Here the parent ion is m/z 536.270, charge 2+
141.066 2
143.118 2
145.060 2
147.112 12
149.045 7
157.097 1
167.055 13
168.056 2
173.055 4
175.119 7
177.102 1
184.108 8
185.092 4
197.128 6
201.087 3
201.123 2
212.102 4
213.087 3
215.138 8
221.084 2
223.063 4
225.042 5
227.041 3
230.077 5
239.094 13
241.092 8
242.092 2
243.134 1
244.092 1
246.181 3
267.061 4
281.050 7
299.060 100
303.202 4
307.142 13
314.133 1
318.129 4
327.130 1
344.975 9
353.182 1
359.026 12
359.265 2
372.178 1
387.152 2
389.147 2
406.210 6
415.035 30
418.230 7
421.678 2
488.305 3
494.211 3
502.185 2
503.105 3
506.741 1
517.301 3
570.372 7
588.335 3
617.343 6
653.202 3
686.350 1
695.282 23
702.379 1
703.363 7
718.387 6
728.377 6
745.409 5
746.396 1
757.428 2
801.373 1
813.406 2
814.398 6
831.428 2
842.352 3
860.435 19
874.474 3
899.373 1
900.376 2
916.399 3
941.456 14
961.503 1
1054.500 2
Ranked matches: {"(+26.02)-NADQEELVK": "40%"}
Precursor neutral mass: 1070.525 Da
Explained peaks: 860.44 = y7 | 147.11 = y1 | 184.11 = a2 | 617.34 = y5 | 728.38 = y6-NH3 | 745.41 = y6 | 212.10 = b2 | 246.18 = y2 | 488.31 = y4 | 141.07 = b1 | 359.27 = y3 | 327.13 = b3

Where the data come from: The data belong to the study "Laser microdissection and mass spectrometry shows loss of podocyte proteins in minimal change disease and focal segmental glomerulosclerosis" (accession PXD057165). Sample organism: Homo sapiens. Conditions of this sample: material: kidney glomeruli (laser-microdissected, FFPE biopsy); clinical group: membranous nephropathy. Proteins were subjected to digestion with trypsin. Acquisition instrument: Q Exactive.